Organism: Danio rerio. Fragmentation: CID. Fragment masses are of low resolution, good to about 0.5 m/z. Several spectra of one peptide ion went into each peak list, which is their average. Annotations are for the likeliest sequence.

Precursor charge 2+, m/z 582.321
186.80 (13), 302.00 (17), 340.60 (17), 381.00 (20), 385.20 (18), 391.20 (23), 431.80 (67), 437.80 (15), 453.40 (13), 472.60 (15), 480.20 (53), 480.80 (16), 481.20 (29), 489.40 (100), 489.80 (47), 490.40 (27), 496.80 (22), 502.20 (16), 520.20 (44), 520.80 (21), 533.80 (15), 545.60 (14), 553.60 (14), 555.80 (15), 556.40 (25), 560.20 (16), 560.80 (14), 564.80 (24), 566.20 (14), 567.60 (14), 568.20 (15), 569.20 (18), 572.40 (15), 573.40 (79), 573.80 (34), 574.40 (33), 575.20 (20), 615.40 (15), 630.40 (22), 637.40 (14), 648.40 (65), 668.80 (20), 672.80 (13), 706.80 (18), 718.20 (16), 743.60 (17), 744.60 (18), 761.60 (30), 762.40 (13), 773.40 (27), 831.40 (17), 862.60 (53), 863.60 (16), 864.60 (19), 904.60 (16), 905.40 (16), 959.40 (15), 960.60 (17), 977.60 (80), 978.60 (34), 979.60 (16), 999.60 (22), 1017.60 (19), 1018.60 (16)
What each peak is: 489.40 [y8 2+], 977.60 [y8], 573.40 [precursor-H2O 2+], 431.80 [y7 2+], 648.40 [y5], 862.60 [y7], 520.20 [y4], 978.60 [y8 isotope], 761.60 [y6], 773.40 [b7], 391.20 [y3], 630.40 [y5-H2O], 999.60 [b9-H2O], 1017.60 [b9], 385.20 [b4-H2O], 302.00 [b3], 863.60 [y7 isotope], 904.60 [b8], 762.40 [y6 isotope]
Candidate sequences: {"SVDTLKEMIK": "99%"}
Monoisotopic mass: 1162.6268 Da
Bonds covered: 8 of 9